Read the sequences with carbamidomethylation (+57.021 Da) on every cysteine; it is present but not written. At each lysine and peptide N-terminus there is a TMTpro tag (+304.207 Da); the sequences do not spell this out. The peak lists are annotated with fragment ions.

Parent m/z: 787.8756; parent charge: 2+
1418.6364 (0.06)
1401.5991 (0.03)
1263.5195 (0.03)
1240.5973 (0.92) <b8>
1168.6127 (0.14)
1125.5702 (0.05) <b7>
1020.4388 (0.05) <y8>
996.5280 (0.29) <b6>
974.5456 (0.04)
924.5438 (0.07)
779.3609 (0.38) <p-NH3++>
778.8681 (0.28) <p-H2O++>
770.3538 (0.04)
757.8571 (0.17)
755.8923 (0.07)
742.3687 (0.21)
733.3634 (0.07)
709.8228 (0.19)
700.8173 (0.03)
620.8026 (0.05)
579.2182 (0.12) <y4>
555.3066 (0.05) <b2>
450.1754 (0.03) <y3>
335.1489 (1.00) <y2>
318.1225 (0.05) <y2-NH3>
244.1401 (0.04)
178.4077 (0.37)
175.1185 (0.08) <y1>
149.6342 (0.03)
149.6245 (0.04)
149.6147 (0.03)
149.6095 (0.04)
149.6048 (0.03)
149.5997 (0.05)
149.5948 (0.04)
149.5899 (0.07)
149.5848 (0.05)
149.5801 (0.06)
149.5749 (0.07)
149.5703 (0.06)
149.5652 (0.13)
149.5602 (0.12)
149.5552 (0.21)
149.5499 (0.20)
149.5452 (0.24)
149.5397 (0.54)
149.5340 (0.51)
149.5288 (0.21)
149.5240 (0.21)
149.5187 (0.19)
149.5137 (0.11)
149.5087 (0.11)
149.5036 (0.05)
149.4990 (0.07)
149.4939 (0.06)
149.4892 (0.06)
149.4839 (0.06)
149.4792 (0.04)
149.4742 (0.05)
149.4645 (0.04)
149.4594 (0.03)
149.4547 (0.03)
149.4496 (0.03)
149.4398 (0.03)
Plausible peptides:
#1 VEVLNDEDCR and a sodium ion in place of a proton (+21.982 Da), position not fixed by the fragments	90%
Protein match: Nucleoredoxin (NXN, Q6DKJ4)

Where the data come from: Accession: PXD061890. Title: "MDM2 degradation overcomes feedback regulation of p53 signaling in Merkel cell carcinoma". Organism: Homo sapiens. The proteins were cleaved with trypsin. Note that the data were acquired on Orbitrap Fusion Lumos with HCD fragmentation.